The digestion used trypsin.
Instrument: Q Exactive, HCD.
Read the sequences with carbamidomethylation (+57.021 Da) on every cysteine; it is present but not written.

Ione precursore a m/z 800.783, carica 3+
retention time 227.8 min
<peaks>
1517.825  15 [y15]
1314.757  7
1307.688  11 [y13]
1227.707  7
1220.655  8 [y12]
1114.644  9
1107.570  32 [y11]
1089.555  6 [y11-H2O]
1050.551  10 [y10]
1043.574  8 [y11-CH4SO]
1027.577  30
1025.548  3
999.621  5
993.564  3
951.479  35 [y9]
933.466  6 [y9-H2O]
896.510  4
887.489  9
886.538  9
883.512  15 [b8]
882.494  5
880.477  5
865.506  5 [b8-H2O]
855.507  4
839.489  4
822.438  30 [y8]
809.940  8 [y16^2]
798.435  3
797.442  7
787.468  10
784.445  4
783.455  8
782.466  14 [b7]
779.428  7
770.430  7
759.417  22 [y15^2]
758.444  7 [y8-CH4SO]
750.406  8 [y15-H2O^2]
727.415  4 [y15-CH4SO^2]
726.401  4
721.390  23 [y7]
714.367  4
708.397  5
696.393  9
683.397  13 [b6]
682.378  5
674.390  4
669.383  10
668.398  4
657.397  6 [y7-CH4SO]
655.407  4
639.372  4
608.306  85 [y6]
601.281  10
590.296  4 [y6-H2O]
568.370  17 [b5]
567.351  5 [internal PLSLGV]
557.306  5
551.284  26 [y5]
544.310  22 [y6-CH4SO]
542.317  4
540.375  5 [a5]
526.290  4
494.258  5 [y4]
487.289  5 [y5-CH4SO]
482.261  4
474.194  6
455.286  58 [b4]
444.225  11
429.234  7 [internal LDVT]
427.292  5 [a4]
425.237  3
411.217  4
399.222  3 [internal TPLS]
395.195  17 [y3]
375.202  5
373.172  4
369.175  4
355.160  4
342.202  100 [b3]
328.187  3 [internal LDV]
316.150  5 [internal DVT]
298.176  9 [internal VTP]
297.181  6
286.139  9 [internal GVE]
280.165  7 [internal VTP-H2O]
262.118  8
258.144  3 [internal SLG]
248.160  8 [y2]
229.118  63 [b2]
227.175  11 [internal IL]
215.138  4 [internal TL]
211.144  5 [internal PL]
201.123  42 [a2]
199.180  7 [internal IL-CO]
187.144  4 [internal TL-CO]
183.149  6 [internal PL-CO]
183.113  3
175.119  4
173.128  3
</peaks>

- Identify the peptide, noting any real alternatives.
  DILLLDVTPLSLGVETLGGVM(+15.99)TK
ID confidence: very high

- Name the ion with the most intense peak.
  m/z 342.202 is b3: the first 3 residues (DIL), charge 1+.

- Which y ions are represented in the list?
  y2, y3, y4, y5, y6, y7, y8, y9, y10, y11, y12, y13, y15 and y16.

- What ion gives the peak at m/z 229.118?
  The peak at m/z 229.118 is assigned to b2, which represents the first 2 residues (DI), charge 1+.

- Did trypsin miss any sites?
  None.